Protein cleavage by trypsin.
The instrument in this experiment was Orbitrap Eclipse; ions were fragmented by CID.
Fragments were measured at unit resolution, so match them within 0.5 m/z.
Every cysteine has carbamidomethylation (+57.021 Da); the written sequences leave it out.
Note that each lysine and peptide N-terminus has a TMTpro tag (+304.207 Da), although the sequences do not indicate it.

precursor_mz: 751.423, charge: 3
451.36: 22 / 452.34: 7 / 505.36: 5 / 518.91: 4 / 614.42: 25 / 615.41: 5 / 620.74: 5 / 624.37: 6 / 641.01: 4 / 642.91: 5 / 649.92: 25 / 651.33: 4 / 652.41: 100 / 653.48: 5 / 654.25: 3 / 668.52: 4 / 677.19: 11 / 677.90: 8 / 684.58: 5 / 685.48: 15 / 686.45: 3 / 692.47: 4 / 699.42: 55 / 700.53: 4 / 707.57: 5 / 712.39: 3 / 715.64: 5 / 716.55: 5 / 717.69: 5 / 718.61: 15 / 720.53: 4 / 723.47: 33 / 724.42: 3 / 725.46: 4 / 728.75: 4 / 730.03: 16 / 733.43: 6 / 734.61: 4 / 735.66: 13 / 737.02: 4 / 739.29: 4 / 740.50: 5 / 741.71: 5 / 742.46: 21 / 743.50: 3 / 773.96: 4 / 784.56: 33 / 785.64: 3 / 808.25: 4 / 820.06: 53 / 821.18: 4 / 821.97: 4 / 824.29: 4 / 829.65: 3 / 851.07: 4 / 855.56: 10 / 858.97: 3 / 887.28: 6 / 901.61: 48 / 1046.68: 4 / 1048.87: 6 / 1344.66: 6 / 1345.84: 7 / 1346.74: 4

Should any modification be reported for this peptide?
Modifications to report: none.

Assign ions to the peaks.
451.36 y(1)+
452.34 y(1)+ isotope
614.42 y(2)+
615.41 y(2)+ isotope
624.37 b(3)-NH3+
685.48 y(3)+
686.45 y(3)+ isotope
699.42 b(10)++
725.46 y(4)-NH3+
742.46 y(4)+
743.50 y(4)+ isotope
784.56 b(12)++
820.06 b(13)++
855.56 y(5)+
901.61 b(14)++

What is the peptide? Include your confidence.
HAQNVTVDEVIGAYK
Estimated confidence: almost certain, 98%
Close rivals: none close

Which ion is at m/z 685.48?
You are looking at y(3)+ at m/z 685.48, which corresponds to the last 3 residues (AYK), charge 1+.

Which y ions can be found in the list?
y1, y2, y3, y4 and y5.